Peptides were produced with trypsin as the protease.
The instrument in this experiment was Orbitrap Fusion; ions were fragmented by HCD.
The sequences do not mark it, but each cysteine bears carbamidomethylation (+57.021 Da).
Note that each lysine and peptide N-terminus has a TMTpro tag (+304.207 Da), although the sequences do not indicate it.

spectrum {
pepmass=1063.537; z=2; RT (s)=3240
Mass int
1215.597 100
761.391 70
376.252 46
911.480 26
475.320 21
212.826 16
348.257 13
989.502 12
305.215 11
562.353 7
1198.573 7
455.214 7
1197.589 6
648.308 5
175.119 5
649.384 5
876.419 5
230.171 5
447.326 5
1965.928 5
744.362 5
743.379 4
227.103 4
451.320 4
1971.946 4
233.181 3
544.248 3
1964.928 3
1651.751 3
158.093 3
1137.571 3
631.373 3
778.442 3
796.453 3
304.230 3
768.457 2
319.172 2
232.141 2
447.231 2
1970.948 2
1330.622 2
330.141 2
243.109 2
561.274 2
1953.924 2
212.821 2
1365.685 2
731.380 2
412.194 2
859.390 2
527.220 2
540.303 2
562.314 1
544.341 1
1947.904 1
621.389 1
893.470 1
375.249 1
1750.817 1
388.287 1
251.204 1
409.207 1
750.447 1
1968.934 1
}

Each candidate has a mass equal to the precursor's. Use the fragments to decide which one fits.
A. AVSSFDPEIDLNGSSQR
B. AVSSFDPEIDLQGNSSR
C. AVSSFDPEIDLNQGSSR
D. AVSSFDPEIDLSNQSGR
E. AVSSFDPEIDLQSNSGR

AVSSFDPEIDLSNQSGR, candidate D. Matching b and y ions: 17 for A, 17 for B, 17 for C, 21 for D and 19 for E.

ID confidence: firm
Matched peaks:
m/z 175.119: y1
m/z 232.141: y2
m/z 319.172: y3
m/z 447.231: y4
m/z 561.274: y5
m/z 648.308: y6
m/z 761.391: y7
m/z 876.419: y8
m/z 989.502: y9
m/z 1215.597: y11
m/z 1330.622: y12
m/z 1651.751: y15
m/z 1750.817: y16
m/z 376.252: b1
m/z 475.320: b2
m/z 562.353: b3
m/z 649.384: b4
m/z 796.453: b5
m/z 911.480: b6
m/z 1137.571: b8
m/z 1365.685: b10
m/z 158.093: y1-17
m/z 544.248: y5-17
m/z 743.379: y7-18
m/z 744.362: y7-17
m/z 859.390: y8-17
m/z 1197.589: y11-18
m/z 1198.573: y11-17
m/z 544.341: b3-18
m/z 631.373: b4-18
m/z 778.442: b5-18
m/z 893.470: b6-18
m/z 348.257: a1
m/z 447.326: a2
m/z 621.389: a4
m/z 768.457: a5
m/z 227.103: PE internal
m/z 243.109: NQ internal
m/z 330.141: SNQ internal
m/z 455.214: DPEI internal
m/z 305.215: tag ion